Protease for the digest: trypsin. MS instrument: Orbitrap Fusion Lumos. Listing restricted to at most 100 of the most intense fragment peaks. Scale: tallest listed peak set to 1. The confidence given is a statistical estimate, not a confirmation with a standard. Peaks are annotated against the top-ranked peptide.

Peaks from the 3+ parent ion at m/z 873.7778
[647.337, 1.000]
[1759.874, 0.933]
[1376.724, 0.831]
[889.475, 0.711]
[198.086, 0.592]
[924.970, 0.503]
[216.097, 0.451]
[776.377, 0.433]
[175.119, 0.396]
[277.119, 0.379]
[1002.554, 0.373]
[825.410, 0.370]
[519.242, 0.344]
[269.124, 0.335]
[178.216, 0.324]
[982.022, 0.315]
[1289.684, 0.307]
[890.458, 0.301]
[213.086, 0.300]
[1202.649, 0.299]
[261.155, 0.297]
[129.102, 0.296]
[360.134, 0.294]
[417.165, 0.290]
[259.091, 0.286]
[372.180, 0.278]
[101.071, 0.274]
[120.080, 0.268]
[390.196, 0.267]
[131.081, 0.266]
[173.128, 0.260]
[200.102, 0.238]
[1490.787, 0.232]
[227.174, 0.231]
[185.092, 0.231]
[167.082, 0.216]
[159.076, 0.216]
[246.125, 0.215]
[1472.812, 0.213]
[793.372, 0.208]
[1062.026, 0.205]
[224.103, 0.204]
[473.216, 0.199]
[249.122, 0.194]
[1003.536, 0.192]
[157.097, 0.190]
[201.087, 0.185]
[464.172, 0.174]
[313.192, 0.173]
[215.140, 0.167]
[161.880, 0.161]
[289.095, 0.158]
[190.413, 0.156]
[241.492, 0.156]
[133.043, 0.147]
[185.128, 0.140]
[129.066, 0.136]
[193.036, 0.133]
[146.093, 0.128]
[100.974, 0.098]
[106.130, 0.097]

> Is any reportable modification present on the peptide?
Yes, the peptide is modified: carbamidomethylation on C11.

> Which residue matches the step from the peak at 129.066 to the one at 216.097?
Observed difference: 87.031. Matching residue: serine (S). Residue mass: 87.032.

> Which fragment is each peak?
261.16 y_2 +NK, 131.08 y_2++, 390.20 y_3 +E, 519.24 y_4 +E, 647.34 y_5 +K, 776.38 y_6 +E, 889.48 y_7 +L, 1002.55 y_8 +L, 1202.65 y_10 +SL, 1289.68 y_11 +S, 1376.72 y_12 +S, 825.41 y_14++ +C[Carbamidomethyl]L, 924.97 y_16++ +AQ, 129.07 b_2 +GA, 216.10 b_3 +S, 129.10 y_1-H2O, 372.18 y_3-H2O, 1759.87 y_15-H2O, 198.09 b_3-H2O, 269.12 b_4-H2O, 101.07 a_2, 159.08 int AS, 185.13 int LA, 200.10 int AQ, 201.09 int AE, 227.17 int LL, 259.09 int EE, 289.10 int QC[Carbamidomethyl], 360.13 int AQC[Carbamidomethyl], 473.22 int LAQC[Carbamidomethyl], 133.04 imm(C(cam))

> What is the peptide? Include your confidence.
GASAEELLAQC[Carbamidomethyl]LSSSLLLEKEENK (0.99)